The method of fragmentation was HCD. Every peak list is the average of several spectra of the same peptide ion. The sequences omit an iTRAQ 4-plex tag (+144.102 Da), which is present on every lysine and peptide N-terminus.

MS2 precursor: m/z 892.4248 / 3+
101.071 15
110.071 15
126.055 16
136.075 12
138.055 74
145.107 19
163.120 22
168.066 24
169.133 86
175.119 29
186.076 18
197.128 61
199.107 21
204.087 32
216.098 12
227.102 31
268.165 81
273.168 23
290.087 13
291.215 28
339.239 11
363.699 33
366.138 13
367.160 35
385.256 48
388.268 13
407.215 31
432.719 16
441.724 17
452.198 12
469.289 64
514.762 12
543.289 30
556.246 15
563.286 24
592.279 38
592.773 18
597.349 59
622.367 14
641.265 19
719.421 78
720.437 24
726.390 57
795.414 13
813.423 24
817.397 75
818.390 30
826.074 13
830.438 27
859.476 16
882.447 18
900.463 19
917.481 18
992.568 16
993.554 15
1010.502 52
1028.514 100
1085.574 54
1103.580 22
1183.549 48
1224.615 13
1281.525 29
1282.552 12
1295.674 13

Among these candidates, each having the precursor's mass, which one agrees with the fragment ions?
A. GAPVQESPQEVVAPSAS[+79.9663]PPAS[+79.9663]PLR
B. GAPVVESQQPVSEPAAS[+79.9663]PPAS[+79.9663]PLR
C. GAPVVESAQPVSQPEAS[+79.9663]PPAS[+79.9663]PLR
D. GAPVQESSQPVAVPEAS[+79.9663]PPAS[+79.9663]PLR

Answer: D
Matched b and y ions per candidate: 8 for A, 6 for B, 7 for C and 13 for D.

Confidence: very strong, 99%
Ions assigned: {"175.119": "y1", "385.256": "y3", "817.397": "y7", "1281.525": "y11", "641.265": "y11 2+", "273.168": "b2", "469.289": "b4", "597.349": "b5", "726.390": "b6", "813.423": "b7", "900.463": "b8", "1028.514": "b9", "1295.674": "b12", "622.367": "y6-H3PO4", "719.421": "y7-H3PO4", "1183.549": "y11-H3PO4", "592.279": "y11-H3PO4 2+", "795.414": "b7-H2O", "882.447": "b8-H2O", "1010.502": "b9-H2O", "169.133": "int. PV-CO", "197.128": "int. PV", "199.107": "int. PE-CO", "216.098": "int. SQ", "227.102": "int. PE", "268.165": "int. APV", "101.071": "imm Q", "145.107": "intact tag", "592.773": "y11-H3PO4 2+ isotope", "818.390": "y7 isotope"}